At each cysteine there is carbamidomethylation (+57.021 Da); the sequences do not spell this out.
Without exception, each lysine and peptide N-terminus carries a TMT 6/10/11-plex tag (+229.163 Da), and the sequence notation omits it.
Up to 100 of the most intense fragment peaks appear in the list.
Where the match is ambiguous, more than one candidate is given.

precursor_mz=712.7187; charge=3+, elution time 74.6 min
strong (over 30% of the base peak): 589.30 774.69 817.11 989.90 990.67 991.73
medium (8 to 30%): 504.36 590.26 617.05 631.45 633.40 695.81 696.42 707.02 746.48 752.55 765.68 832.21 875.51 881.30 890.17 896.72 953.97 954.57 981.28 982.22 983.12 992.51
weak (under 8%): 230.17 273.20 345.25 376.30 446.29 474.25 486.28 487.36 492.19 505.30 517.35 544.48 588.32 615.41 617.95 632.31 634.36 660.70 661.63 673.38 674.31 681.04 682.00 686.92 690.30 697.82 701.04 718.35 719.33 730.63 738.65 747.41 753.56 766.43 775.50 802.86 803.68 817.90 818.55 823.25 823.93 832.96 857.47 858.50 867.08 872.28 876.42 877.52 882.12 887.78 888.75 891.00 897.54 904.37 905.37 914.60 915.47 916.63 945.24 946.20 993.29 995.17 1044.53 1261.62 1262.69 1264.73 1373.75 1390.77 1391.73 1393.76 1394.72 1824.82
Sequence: DEDEWKELEQK
ID confidence: very strong
Also possible: -
PTMs: only the fixed ones
Mass error: -0.6 ppm
Share of listed intensity explained: 46%
Bond coverage: 10 of 10
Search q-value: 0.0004
Order not shown by the fragments: none
Fragment ions: 376.30 y(1); 504.36 y(2); 633.40 y(3); 746.48 y(4); 875.51 y(5); 617.05 y(6)^2; 774.69 y(8)^2; 832.21 y(9)^2; 896.72 y(10)^2; 345.25 b(1); 474.25 b(2); 589.30 b(3); 718.35 b(4); 904.37 b(5); 1261.62 b(6); 631.45 b(6)^2; 1390.77 b(7); 695.81 b(7)^2; 752.55 b(8)^2; 817.11 b(9)^2; 881.30 b(10)^2; 486.28 y(2)-H2O; 487.36 y(2)-NH3; 615.41 y(3)-H2O; 857.47 y(5)-H2O; 701.04 y(7)-H2O^2; 765.68 y(8)-H2O^2; 446.29 a(2); 690.30 a(4); 707.02 precursor-H2O^3; 505.30 y(2)+i; 590.26 b(3)+i; 634.36 y(3)+i; 719.33 b(4)+i; 747.41 y(4)+i; 858.50 y(5)-H2O+i; 876.42 y(5)+i; 905.37 b(5)+i; 1262.69 b(6)+i

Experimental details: Species of origin: Homo sapiens. The protease here was trypsin. Fragment spectra were generated by CID and measured on Orbitrap Fusion Lumos. Fragment m/z values are accurate only to about 0.5.